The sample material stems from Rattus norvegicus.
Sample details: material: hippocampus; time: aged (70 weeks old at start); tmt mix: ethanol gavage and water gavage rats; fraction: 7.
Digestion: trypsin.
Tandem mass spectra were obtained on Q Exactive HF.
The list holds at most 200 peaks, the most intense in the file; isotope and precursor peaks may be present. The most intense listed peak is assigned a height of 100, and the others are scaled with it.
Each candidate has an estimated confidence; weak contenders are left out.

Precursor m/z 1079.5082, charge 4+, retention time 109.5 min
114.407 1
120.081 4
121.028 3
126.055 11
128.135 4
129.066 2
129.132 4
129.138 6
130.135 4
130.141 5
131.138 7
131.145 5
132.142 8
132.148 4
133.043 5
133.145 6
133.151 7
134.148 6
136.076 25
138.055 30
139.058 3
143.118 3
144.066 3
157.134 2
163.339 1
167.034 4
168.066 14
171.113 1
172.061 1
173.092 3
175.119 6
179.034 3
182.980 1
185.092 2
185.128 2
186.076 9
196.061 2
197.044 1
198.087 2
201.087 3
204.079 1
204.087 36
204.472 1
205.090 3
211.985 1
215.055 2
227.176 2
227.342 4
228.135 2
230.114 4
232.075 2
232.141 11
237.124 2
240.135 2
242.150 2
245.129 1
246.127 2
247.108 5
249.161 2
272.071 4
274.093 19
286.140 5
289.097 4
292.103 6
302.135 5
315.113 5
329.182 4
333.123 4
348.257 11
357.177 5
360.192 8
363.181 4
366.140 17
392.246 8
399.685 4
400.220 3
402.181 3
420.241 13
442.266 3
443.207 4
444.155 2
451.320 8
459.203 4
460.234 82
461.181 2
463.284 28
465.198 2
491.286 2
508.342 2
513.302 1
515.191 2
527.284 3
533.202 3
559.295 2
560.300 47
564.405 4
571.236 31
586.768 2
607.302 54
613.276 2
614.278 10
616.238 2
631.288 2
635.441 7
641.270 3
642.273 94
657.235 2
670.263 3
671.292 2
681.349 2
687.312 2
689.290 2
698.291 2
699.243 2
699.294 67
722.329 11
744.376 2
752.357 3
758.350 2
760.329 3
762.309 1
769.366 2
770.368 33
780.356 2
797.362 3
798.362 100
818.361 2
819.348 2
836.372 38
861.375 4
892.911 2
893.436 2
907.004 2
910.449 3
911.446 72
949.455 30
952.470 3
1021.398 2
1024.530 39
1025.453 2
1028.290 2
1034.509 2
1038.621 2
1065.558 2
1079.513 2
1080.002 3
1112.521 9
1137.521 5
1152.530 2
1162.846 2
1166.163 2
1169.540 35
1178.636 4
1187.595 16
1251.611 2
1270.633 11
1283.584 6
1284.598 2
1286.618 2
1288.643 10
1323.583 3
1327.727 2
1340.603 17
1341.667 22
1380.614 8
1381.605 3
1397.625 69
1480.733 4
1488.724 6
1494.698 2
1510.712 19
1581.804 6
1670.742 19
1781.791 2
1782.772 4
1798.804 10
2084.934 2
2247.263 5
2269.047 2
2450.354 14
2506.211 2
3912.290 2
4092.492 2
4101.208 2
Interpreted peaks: 175.12 is y1, 232.14 is y2, 363.18 is y3, 460.23 is y4, 607.30 is y5, 722.33 is y6, 836.37 is y7, 949.46 is y8, 1112.52 is y9, 1169.54 is y10, 1283.58 is y11, 1340.60 is y12, 1397.63 is y13, 1510.71 is y14, 1670.74 is y15, 1798.80 is y16, 420.24 is b1, 571.24 is b2, 642.27 is b3, 699.29 is b4, 798.36 is b5, 911.45 is b6, 1024.53 is b7, 1187.60 is b8, 1288.64 is b9, 1488.72 is b11, 443.21 is y4-NH3, 818.36 is y7-H2O, 819.35 is y7-NH3, 1323.58 is y12-NH3, 780.36 is b5-H2O, 893.44 is b6-H2O, 1270.63 is b9-H2O, 1341.67 is b10-H2O, 392.25 is a1, 614.28 is a3, 770.37 is a5, 1079.51 is parent++++, 129.07 is int. AG, 143.12 is int. VA-CO, 157.13 is int. AL-CO, 171.11 is int. VA, 173.09 is int. TA, 185.13 is int. AL, 201.09 is int. AE, 204.08 is int. C[Carbamidomethyl]A-CO, 227.18 is int. IL, 228.14 is int. QV, 230.11 is int. TQ, 232.08 is int. C[Carbamidomethyl]A, 242.15 is int. IQ, 245.13 is int. FP, 286.14 is int. LDG, 289.10 is int. QC[Carbamidomethyl], 302.14 is int. TAE, 315.11 is int. C[Carbamidomethyl]AT-H2O, 329.18 is int. TQV, 333.12 is int. C[Carbamidomethyl]AT, 357.18 is int. ALDG, 400.22 is int. ATQV, 402.18 is int. IQC[Carbamidomethyl], 459.20 is int. GIQC[Carbamidomethyl], 461.18 is int. C[Carbamidomethyl]ATQ, 465.20 is int. YTAE, 491.29 is int. ILYT, 120.08 is F immonium, 133.04 is C(cam) immonium, 136.08 is Y immonium, 128.14 is reporter ion, 129.13 is reporter ion, 129.14 is reporter ion, 130.14 is reporter ion, 130.14 is reporter ion, 131.14 is reporter ion, 131.15 is reporter ion, 132.14 is reporter ion, 132.15 is reporter ion, 133.15 is reporter ion, 133.15 is reporter ion, 134.15 is reporter ion, 1284.60 is y11 iso1
Ranking:
1) [TMTpro]-DC[Trioxidation]AGVILYTAEC[Carbamidomethyl]ATQVALDGIQC[Carbamidomethyl]LGGNGYINDFPMGR - 90%
Molecular formula: C177[13C]7H289N47[15N]2O62S4
Monoisotopic mass: 4314.0026 Da
Mass error: +0.3 ppm
Matched intensity: 70%
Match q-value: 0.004
Protein's organism: Rattus norvegicus
Stretches of unproven order: A10-E11, C12-I21